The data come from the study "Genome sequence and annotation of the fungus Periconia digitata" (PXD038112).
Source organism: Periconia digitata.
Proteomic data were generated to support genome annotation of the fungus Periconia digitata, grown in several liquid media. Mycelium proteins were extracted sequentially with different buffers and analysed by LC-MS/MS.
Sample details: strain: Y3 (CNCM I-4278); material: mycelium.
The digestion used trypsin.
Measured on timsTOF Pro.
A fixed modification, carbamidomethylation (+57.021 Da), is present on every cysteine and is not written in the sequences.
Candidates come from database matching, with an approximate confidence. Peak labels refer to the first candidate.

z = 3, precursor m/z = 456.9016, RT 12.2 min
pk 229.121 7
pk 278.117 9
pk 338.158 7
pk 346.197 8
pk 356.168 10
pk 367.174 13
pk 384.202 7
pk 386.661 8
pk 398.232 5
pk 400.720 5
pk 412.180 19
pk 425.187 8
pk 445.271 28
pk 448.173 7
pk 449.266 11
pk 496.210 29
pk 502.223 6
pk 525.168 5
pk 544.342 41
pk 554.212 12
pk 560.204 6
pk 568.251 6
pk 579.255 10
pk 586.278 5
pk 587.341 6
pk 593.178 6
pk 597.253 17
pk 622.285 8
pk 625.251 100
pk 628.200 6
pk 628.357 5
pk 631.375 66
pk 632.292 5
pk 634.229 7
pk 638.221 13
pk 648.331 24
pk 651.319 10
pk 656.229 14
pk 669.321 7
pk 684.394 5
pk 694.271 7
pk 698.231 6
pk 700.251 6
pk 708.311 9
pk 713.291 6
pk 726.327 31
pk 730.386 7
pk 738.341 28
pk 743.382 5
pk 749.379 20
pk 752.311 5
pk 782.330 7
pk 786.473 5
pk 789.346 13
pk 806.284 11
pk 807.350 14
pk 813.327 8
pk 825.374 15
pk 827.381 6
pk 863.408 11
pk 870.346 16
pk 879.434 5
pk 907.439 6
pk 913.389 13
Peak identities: [(625.251, "b6+"), (631.375, "y6+"), (544.342, "y5+"), (496.210, "b5+"), (445.271, "y4+"), (738.341, "b7+"), (825.374, "b8+"), (807.350, "b8-H2O+"), (367.174, "b4+")]
Interpretation: ASHAEELSVVQAK
Confidence: firm, 99%
Lower-ranked matches: nothing close
Elemental formula: C58H97N17O21
Calculated monoisotopic mass: 1367.7045 Da
Mass error: -15.7 ppm
Bonds covered: 6 of 12
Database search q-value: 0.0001
From protein: Uncharacterized protein (PDIGIT_LOCUS7175, A0A9W4UFV2)